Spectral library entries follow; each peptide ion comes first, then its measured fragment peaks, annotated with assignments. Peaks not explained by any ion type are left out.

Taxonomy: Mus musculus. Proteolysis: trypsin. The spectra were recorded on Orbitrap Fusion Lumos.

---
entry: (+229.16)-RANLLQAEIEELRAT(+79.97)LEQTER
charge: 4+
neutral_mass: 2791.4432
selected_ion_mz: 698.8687
mass_to_charge: [175.119, 230.170, 286.179, 342.722, 399.263, 463.293, 498.811, 533.268, 553.337, 554.324, 563.332, 589.343, 599.830, 611.365, 619.875, 648.819, 662.311, 664.352, 667.409, 674.373, 674.624, 684.395, 684.898, 694.614, 728.872, 729.373, 748.917, 775.394, 780.494, 785.415, 849.936, 858.432, 885.454, 929.468, 949.484, 1125.654]
y: [8, 5, 2, 3, 4, 9, 4, 3, 2, 4, 10, 3, 8, 4, 4, 2, 3, 2, 5, 43, 100, 6, 7, 3, 2, 2, 9, 7, 2, 5, 3, 3, 7, 3, 5, 2]
ion: ["y1", "intact tag", "b3++", "b4++", "b5++", "b6++", "b7++", "y4", "b3-H2O", "b3-NH3", "b8++", "b13+++", "y10-H3PO4++", "b9-NH3++", "b9++", "y10++", "y5", "y11-H3PO4++", "b4-NH3", "precursor-H3PO4++++", "precursor-H3PO4++++ isotope", "b10++", "b10++ isotope", "precursor-NH3++++", "y12-H3PO4++", "y12-H3PO4++ isotope", "b11++", "y6", "b5-NH3", "y13-H3PO4++", "y14-H3PO4++", "y7-H3PO4", "y15-H3PO4++", "y8-H3PO4", "y16-H3PO4++", "b8"]
Confidence in the match: firm

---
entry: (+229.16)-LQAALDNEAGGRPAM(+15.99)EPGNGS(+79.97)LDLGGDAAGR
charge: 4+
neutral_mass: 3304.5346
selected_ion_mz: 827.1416
mass_to_charge: [102.055, 175.118, 230.170, 343.254, 374.214, 471.312, 542.349, 546.262, 603.283, 613.386, 669.822, 713.385, 716.368, 726.472, 831.394, 841.497, 927.457, 935.469, 935.970, 944.475, 955.539]
y: [11, 15, 40, 18, 43, 27, 33, 22, 100, 64, 11, 26, 60, 30, 46, 45, 10, 25, 36, 10, 15]
ion: ["imm E", "y1", "intact tag", "b1", "y4", "b2", "b3", "y6", "y7", "b4", "y15-H3PO4++", "b12++", "y8", "b5", "y9", "b6", "y10-NH3", "b16++", "b16++ isotope", "y10", "b7"]
Confidence in the match: firm

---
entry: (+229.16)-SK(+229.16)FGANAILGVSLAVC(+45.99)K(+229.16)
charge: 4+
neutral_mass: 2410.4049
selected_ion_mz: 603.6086
mass_to_charge: [120.081, 230.170, 376.275, 525.272, 532.318, 562.351, 567.837, 624.340, 624.379, 680.921, 695.378, 709.431, 758.965, 793.476, 802.481, 802.984, 808.460, 895.493]
y: [2, 9, 8, 23, 8, 100, 28, 15, 28, 13, 11, 21, 4, 12, 4, 6, 2, 2]
ion: ["imm F", "intact tag", "y1", "y2", "b6++", "K(+229.16)FG internal", "b7++", "y3", "b8++", "b9++", "y4", "b10++", "b11++", "b12-H2O++", "b12++", "b12++ isotope", "y5", "y6"]
Confidence in the match: good

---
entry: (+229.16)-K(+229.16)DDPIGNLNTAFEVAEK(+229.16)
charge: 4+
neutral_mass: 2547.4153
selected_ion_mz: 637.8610
mass_to_charge: [102.055, 120.081, 173.092, 191.118, 198.087, 216.098, 219.112, 230.170, 249.123, 277.118, 351.731, 376.275, 409.244, 457.770, 487.307, 505.318, 514.312, 542.823, 558.345, 576.355, 599.845, 656.387, 675.423, 702.455, 704.896, 713.408, 754.927, 763.932, 786.454, 790.445, 790.944, 799.450, 804.466, 817.481, 872.984, 928.995, 937.505, 938.007, 951.534, 1027.618, 1198.682]
y: [5, 40, 3, 3, 8, 5, 3, 13, 7, 20, 7, 48, 48, 6, 6, 64, 21, 14, 4, 100, 75, 49, 40, 5, 3, 53, 39, 34, 6, 19, 21, 46, 20, 20, 12, 3, 13, 18, 16, 4, 4]
ion: ["imm E", "imm F", "TA internal", "AF-CO internal", "NT-H2O internal", "NT internal", "AF internal", "intact tag", "FE-CO internal", "FE internal", "b2++", "y1", "b3++", "b4++", "y2-H2O", "y2", "b5++", "b6++", "y3-H2O", "y3", "b7++", "b8++", "y4", "b2", "b9-NH3++", "b9++", "b10-H2O++", "b10++", "y5-H2O", "b11-H2O++", "b11-NH3++", "b11++", "y5", "b3", "b12++", "b13-NH3++", "b13++", "b13++ isotope", "y6", "b5", "b7"]
Confidence in the match: firm

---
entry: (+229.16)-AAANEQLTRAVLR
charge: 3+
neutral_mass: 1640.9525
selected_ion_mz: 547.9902
mass_to_charge: [101.071, 102.055, 158.092, 175.119, 230.170, 271.176, 301.207, 372.244, 443.281, 458.308, 478.803, 557.323, 592.831, 597.383, 628.349, 628.852, 658.370, 671.381, 671.882, 677.884, 686.365, 698.429, 734.424, 734.926, 811.512, 814.423]
y: [10, 19, 16, 100, 65, 10, 15, 26, 34, 19, 33, 39, 11, 11, 14, 18, 12, 14, 20, 33, 47, 30, 30, 33, 28, 25]
ion: ["imm Q", "imm E", "y1-NH3", "y1", "intact tag", "y2-NH3", "b1", "b2", "b3", "y4", "y8++", "b4", "b9++", "y5-NH3", "b10++", "b10++ isotope", "a5", "y12++", "y12++ isotope", "b11++", "b5", "y6-NH3", "b12++", "b12++ isotope", "y7-NH3", "b6"]
Confidence in the match: firm